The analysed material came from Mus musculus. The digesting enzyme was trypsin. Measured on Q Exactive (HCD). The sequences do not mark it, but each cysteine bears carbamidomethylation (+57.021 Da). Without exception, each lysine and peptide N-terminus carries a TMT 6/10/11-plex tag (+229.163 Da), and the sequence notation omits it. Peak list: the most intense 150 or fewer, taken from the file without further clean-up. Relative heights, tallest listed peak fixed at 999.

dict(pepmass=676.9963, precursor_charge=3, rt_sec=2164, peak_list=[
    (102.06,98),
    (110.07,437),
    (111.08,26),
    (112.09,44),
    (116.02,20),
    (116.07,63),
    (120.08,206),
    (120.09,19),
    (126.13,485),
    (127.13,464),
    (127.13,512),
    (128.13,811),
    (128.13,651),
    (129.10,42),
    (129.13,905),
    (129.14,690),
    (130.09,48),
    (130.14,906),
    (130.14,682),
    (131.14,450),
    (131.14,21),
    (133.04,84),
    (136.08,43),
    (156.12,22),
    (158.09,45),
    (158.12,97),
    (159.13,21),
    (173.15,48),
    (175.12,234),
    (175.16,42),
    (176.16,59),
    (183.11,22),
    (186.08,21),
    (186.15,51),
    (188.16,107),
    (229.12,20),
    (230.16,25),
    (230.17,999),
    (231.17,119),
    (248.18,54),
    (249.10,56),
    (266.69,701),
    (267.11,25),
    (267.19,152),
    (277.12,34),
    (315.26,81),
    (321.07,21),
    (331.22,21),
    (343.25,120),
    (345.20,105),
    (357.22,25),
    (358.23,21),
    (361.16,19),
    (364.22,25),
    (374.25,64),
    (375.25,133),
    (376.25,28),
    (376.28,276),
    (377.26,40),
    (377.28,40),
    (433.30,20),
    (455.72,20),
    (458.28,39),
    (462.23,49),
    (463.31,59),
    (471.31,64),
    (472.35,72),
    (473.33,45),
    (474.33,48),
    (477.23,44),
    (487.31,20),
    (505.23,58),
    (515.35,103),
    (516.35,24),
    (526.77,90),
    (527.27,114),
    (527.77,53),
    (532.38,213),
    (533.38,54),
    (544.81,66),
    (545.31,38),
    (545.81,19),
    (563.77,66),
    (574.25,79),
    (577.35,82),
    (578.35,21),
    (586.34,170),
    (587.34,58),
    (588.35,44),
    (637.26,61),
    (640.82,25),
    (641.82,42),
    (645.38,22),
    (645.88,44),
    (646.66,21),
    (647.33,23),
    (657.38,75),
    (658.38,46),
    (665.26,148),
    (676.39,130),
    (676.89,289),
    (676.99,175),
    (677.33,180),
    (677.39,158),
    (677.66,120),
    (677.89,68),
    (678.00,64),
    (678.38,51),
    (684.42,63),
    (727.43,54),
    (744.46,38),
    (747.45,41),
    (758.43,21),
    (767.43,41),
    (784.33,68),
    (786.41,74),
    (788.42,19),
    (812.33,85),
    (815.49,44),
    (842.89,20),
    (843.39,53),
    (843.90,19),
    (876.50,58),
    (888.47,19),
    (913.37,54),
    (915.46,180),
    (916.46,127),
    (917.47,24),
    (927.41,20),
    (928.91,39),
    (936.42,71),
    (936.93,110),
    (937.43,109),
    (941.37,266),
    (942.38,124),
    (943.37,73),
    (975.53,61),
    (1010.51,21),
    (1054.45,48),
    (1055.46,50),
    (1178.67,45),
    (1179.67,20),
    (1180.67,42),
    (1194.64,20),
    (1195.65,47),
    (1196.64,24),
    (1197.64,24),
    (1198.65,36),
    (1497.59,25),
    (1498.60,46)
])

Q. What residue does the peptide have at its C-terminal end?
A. Arginine, i.e. R.

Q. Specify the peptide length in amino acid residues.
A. It has 12 residues.

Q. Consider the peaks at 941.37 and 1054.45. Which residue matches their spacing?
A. Observed difference: 113.08. Matching residue: leucine or isoleucine (L/I). Residue mass: 113.08.

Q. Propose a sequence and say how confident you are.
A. DCCFEICAPDKR (confidence 0.99)

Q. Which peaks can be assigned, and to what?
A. immonium E (102.06); immonium R-NH3 (112.09); immonium F (120.08); reporter ion (126.13); reporter ion (127.13); reporter ion (127.13); reporter ion (128.13); reporter ion (128.13); reporter ion (129.13); reporter ion (129.14); reporter ion (130.14); reporter ion (130.14); reporter ion (131.14); reporter ion (131.14); immonium C(cam) (133.04); y1-NH3 (158.09); y1 (175.12); whole tag (230.17); whole tag 13C (231.17); y2++ (266.69); y2++ 13C (267.19); b1 (345.20); y4-NH3++ (364.22); a2 (477.23); b2 (505.23); y2-NH3 (515.35); y2-NH3 13C (516.35); y2 (532.38); y2 13C (533.38); y7++ (544.81); y7++ 13C (545.31); y7++ 13C2 (545.81); a3 (637.26); b3 (665.26); prec+++ (676.99); prec+++ 13C (677.33); prec+++ 13C2 (677.66); prec+++ 13C3 (678.00); y4-NH3 (727.43); y4 (744.46); a4 (784.33); b4 (812.33); y5 (815.49); y11++ (842.89); a5 (913.37); b5 (941.37); b5 13C (942.38); y6 (975.53); b6 (1054.45); b6 13C (1055.46)

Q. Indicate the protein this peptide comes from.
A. Src kinase-associated phosphoprotein 2 (Skap2, Q3UND0), residues 184 to 195.

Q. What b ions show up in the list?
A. b1, b2, b3, b4, b5 and b6.

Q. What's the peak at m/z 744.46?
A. The peak at m/z 744.46 comes from y4, that is, the last 4 residues (PDKR), charge 1+.